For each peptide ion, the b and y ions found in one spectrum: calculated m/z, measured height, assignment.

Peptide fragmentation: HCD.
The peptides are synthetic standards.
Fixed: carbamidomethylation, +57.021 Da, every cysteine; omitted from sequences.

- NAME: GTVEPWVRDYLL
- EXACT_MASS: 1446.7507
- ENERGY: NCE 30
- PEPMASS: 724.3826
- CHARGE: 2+
m/z	intensidad	asignación
132.1019	9.0	y(1)
159.0764	5.0	b(2)
245.1860	9.0	y(2)
258.1448	6.0	b(3)
387.1874	10.0	b(4)
531.2925	26.0	y(8)²⁺
679.3774	10.0	y(5)
778.4457	8.0	y(6)
964.5251	7.0	y(7)
1040.5160	5.0	b(9)
1061.5779	100.0	y(8)
1190.6205	14.0	y(9)
1203.5793	9.0	b(10)
1289.6888	3.0	y(10)
1316.6633	3.0	b(11)
END

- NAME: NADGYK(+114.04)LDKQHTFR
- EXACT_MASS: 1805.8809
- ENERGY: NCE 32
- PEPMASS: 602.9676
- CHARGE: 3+
m/z	intensidad	asignación
175.1190	13.0	y(1)
186.0873	25.0	b(2)
280.6506	5.0	y(4)²⁺
301.1143	8.0	b(3)
322.1874	4.0	y(2)
408.7274	14.0	y(6)²⁺
423.2350	18.0	y(3)
466.2408	6.0	y(7)²⁺
522.7829	16.0	y(8)²⁺
560.2939	24.0	y(4)
643.8518	39.0	y(9)²⁺
688.3525	17.0	y(5)
725.3835	21.0	y(10)²⁺
753.8942	76.0	y(11)²⁺
811.4077	100.0	y(12)²⁺
816.4475	20.0	y(6)
846.9263	31.0	y(13)²⁺
931.4744	24.0	y(7)
1044.5585	21.0	y(8)
1286.6964	5.0	y(9)
END

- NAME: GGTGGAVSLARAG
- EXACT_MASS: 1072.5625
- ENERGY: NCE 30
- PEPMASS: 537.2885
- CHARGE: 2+
m/z	intensidad	asignación
115.0502	3.0	b(2)
147.0764	1.0	y(2)
216.0979	12.0	b(3)
273.1194	7.0	b(4)
303.1775	8.0	y(3)
330.1408	5.0	b(5)
374.2146	17.0	y(4)
401.1779	21.0	b(6)
464.2540	4.0	b(11)²⁺
487.2987	17.0	y(5)
499.7725	2.0	b(12)²⁺
500.2463	9.0	b(7)
574.3307	100.0	y(6)
587.2784	1.0	b(8)
673.3992	63.0	y(7)
744.4363	19.0	y(8)
801.4577	19.0	y(9)
858.4792	18.0	y(10)
END

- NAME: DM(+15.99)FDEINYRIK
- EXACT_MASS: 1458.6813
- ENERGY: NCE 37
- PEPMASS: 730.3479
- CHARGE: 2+
m/z	intensidad	asignación
147.1128	12.0	y(1)
260.1969	8.0	y(2)
263.0696	100.0	b(2)
403.7478	3.0	y(6)²⁺
410.1380	12.0	b(3)
416.2980	21.0	y(3)
468.2691	4.0	y(7)²⁺
525.1650	10.0	b(4)
525.7825	4.0	y(8)²⁺
579.3613	25.0	y(4)
599.3168	9.0	y(9)²⁺
654.2076	5.0	b(5)
693.4042	81.0	y(5)
806.4883	69.0	y(6)
935.5309	80.0	y(7)
1050.5579	76.0	y(8)
1197.6262	68.0	y(9)
END

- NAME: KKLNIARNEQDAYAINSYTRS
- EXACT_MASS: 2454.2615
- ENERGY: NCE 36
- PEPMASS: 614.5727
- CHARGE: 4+
m/z	intensidad	asignación
106.0499	6.0	y(1)
129.1022	53.0	b(2)²⁺
257.1972	5.0	b(2)
262.1510	4.0	y(2)
263.6346	1.0	y(4)²⁺
307.1506	1.0	y(5)²⁺
363.1987	25.0	y(3)
370.2813	2.0	b(3)
399.2350	1.0	b(10)³⁺
420.7141	1.0	y(7)²⁺
437.5774	13.0	b(11)³⁺
461.2564	6.0	b(12)³⁺
526.2620	33.0	y(4)
534.3196	3.0	b(9)²⁺
539.2899	3.0	b(14)³⁺
597.4083	2.0	b(5)
598.3489	7.0	b(10)²⁺
613.2940	49.0	y(5)
655.8624	44.0	b(11)²⁺
691.3810	100.0	b(12)²⁺
698.3640	1.0	b(18)³⁺
727.3369	86.0	y(6)
772.9126	66.0	b(13)²⁺
808.4312	79.0	b(14)²⁺
840.4210	13.0	y(7)
864.9732	8.0	b(15)²⁺
894.4190	5.0	y(15)²⁺
911.4581	7.0	y(8)
1074.5215	1.0	y(9)
END

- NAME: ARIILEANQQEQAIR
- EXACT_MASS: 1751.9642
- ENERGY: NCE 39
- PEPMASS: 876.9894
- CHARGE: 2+
m/z	intensidad	asignación
175.1190	100.0	y(1)
228.1455	44.0	b(2)
288.2030	12.0	y(2)
341.2296	12.0	b(3)
359.2401	16.0	y(3)
441.2638	4.0	b(8)²⁺
454.3136	24.0	b(4)
487.2987	38.0	y(4)
505.2931	8.0	b(9)²⁺
567.3977	26.0	b(5)
616.3413	10.0	y(5)
633.8437	4.0	b(11)²⁺
696.4403	56.0	b(6)
744.3999	12.0	y(6)
767.4774	22.0	b(7)
872.4584	10.0	y(7)
881.5203	36.0	b(8)
986.5014	18.0	y(8)
1009.5789	26.0	b(9)
1057.5385	60.0	y(9)
1137.6375	12.0	b(10)
1186.5811	46.0	y(10)
1266.6801	22.0	b(11)
1299.6652	56.0	y(11)
1394.7386	12.0	b(12)
1412.7493	32.0	y(12)
1465.7758	8.0	b(13)
1525.8333	26.0	y(13)
END

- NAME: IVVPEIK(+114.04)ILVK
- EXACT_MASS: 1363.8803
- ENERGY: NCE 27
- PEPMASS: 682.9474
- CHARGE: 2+
m/z	intensidad	asignación
147.1128	2.0	y(1)
213.1598	54.0	b(2)
246.1812	2.0	y(2)
312.2282	15.0	b(3)
472.3493	1.0	y(4)
527.3370	100.0	y(8)²⁺
576.8712	38.0	y(9)²⁺
714.4872	3.0	y(5)
827.5713	3.0	y(6)
956.6139	3.0	y(7)
1006.6295	2.0	b(8)
1053.6666	85.0	y(8)
1152.7351	14.0	y(9)
END